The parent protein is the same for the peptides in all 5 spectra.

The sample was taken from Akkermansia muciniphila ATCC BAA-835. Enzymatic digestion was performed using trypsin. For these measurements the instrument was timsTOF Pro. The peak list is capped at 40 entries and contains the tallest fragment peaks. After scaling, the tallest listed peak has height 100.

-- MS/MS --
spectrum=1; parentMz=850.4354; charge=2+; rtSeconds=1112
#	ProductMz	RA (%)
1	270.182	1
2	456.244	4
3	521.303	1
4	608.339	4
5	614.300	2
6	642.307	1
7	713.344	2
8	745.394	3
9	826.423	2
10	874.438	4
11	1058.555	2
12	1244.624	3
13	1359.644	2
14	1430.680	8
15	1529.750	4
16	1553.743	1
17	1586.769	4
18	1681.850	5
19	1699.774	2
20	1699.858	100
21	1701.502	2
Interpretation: LGVADGEALEHSFLNK
Chance of being right: 99%
Identified fragments: {"521.303": "y4", "608.339": "y5 +S", "745.394": "y6 +H", "874.438": "y7 +E", "1058.555": "y9 +AL", "1244.624": "y11 +GE", "1359.644": "y12 +D", "1430.680": "y13 +A", "1529.750": "y14 +V", "1586.769": "y15 +G", "270.182": "b3 +LGV", "456.244": "b5 +AD", "642.307": "b7 +GE", "713.344": "b8 +A", "826.423": "b9 +L", "1553.743": "b15", "614.300": "y11-NH3^2", "1699.858": "prec"}

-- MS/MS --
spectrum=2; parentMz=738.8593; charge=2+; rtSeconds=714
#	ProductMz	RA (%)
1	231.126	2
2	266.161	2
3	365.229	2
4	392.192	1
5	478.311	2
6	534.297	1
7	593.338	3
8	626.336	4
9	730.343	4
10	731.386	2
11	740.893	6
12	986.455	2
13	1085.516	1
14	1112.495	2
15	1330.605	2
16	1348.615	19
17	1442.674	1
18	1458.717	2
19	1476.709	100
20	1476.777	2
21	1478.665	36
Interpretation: KHVLDYDDVMNK
Chance of being right: 99%
Identified fragments: {"392.192": "y3 +MNK", "1112.495": "y9", "1348.615": "y11 +HV", "266.161": "b2 +KH", "365.229": "b3 +V", "478.311": "b4 +L", "593.338": "b5 +D", "986.455": "b8 +YDD", "1085.516": "b9 +V", "1330.605": "b11 +MN", "730.343": "prec-NH3^2", "1476.709": "prec"}

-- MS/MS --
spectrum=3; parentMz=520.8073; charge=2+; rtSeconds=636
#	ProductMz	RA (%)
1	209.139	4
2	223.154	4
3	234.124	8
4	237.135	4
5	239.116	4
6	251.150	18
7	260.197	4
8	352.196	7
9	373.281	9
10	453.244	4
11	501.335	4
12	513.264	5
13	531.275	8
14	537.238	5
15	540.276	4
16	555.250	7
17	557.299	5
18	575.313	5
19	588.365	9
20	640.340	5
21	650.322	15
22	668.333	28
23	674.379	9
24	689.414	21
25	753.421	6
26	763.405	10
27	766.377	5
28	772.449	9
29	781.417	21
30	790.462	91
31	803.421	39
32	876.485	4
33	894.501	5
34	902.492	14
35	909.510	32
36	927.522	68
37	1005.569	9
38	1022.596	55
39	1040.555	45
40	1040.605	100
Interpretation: LHTTSQLLK
Chance of being right: 99%
Identified fragments: {"260.197": "y2 +LK", "373.281": "y3 +L", "501.335": "y4 +Q", "588.365": "y5 +S", "689.414": "y6 +T", "790.462": "y7 +T", "927.522": "y8 +H", "251.150": "b2 +LH", "352.196": "b3 +T", "453.244": "b4 +T", "540.276": "b5 +S", "668.333": "b6 +Q", "781.417": "b7 +L", "894.501": "b8 +L", "772.449": "y7-H2O", "909.510": "y8-H2O", "650.322": "b6-H2O", "763.405": "b7-H2O", "876.485": "b8-H2O", "223.154": "a2", "640.340": "a6", "753.421": "a7", "1040.605": "prec"}
Likely interfering peptide: HVEVTDAIR, charge 2, m/z 520.28; its peaks: b2 237.135, y5 575.313, y6 674.379, y7 803.421, y8 902.492

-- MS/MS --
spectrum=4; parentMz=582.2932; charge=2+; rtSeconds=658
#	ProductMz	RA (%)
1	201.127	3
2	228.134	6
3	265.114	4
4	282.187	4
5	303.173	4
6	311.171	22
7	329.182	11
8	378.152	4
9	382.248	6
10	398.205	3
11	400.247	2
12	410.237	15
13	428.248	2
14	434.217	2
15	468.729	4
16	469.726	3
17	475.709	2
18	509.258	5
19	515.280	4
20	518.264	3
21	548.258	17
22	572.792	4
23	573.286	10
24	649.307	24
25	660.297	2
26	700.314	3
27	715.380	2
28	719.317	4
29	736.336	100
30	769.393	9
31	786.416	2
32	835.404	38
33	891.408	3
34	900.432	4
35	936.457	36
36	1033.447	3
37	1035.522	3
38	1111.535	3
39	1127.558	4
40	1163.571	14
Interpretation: GAVTVSTNMAGR
Chance of being right: 99%
Identified fragments: {"303.173": "y3 +AGR", "434.217": "y4 +M", "548.258": "y5 +N", "649.307": "y6 +T", "736.336": "y7 +S", "835.404": "y8 +V", "936.457": "y9 +T", "468.729": "y9^2", "1035.522": "y10 +V", "518.264": "y10^2", "228.134": "b3 +GAV", "329.182": "b4 +T", "428.248": "b5 +V", "515.280": "b6 +S", "719.317": "y7-NH3", "509.258": "y10-H2O^2", "311.171": "b4-H2O", "410.237": "b5-H2O", "573.286": "prec-H2O^2", "1163.571": "prec"}

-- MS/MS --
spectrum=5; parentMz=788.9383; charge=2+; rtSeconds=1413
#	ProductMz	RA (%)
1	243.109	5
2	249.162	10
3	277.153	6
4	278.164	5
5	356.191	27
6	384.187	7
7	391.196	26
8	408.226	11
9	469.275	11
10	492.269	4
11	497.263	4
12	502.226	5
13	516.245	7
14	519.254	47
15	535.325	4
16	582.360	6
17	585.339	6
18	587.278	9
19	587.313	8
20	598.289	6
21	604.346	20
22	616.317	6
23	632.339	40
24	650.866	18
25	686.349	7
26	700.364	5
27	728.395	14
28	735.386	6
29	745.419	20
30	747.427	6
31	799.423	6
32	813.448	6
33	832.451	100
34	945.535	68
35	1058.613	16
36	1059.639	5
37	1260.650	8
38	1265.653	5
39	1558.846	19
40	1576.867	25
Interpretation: YLNQILPEAFAAVK
Chance of being right: 99%
Identified fragments: {"535.325": "y5", "832.451": "y8 +PEA", "945.535": "y9 +L", "1058.613": "y10 +I", "650.866": "y12^2 +NQ", "277.153": "b2 +YL", "391.196": "b3 +N", "519.254": "b4 +Q", "632.339": "b5 +I", "745.419": "b6 +L", "1260.650": "b11", "502.226": "b4-NH3", "728.395": "b6-NH3", "249.162": "a2", "604.346": "a5", "1576.867": "prec", "243.109": "internal NQ", "356.191": "internal LNQ", "469.275": "internal LNQI", "516.245": "internal PEAFA", "587.278": "internal PEAFAA"}

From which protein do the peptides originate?
Protein translocase subunit SecA (secA, B2UPV6).

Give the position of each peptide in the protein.
YLNQILPEAFAAVK (128-141), LHTTSQLLK (480-488), GAVTVSTNMAGR (671-682), LGVADGEALEHSFLNK (755-770), KHVLDYDDVMNK (788-799).

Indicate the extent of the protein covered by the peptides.
Covered: 63 of 1117 residues = 6%.